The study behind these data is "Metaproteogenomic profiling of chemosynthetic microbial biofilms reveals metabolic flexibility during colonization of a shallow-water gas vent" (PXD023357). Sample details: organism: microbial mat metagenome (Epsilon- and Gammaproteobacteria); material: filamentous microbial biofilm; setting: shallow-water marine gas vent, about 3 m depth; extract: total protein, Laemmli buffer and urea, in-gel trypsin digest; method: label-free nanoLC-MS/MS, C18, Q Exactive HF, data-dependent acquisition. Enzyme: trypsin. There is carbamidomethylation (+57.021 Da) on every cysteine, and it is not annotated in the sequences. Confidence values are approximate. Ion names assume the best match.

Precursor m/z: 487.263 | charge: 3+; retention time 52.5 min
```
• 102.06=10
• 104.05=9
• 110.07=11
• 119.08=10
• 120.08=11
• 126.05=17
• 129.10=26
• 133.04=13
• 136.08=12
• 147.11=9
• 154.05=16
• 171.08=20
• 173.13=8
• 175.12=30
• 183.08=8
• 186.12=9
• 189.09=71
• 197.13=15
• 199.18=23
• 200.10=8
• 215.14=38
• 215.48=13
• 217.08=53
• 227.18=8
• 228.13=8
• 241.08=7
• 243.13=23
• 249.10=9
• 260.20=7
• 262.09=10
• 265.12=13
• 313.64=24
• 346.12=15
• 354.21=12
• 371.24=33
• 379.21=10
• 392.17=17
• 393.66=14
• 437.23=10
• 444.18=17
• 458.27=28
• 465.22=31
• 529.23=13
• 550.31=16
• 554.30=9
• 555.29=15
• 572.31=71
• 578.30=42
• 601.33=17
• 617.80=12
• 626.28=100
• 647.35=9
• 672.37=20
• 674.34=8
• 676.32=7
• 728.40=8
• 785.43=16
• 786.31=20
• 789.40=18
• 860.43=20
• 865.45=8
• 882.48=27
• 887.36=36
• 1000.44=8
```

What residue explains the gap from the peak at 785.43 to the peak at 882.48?
Here the gap is 97.05, a match for proline (P) with its residue mass of 97.05.

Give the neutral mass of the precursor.
The m/z less the proton mass (1.00728), all multiplied by 3, is 1458.767 Da.

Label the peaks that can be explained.
* 175.12 = y1
* 371.24 = y3
* 186.12 = y3(2+)
* 458.27 = y4
* 572.31 = y5
* 728.40 = y7
* 785.43 = y8
* 882.48 = y9
* 200.10 = b2
* 465.22 = b4
* 578.30 = b5
* 789.40 = b8
* 354.21 = y3-NH3
* 554.30 = y5-H2O
* 555.29 = y5-NH3
* 865.45 = y9-NH3
* 183.08 = b2-NH3
* 437.23 = a4
* 550.31 = a5
* 379.21 = QHI internal
* 110.07 = Imm-H

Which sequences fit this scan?
AQQHIPGGVNSPVR
Est. probability: 0.99
Probable co-eluting peptide: SEELLTCPHCGR/3 at m/z 486.89, with b2 217.08, b3 346.12, y3 392.17, y4 529.23, y5 626.28, y6 786.31, y7 887.36, y8 1000.44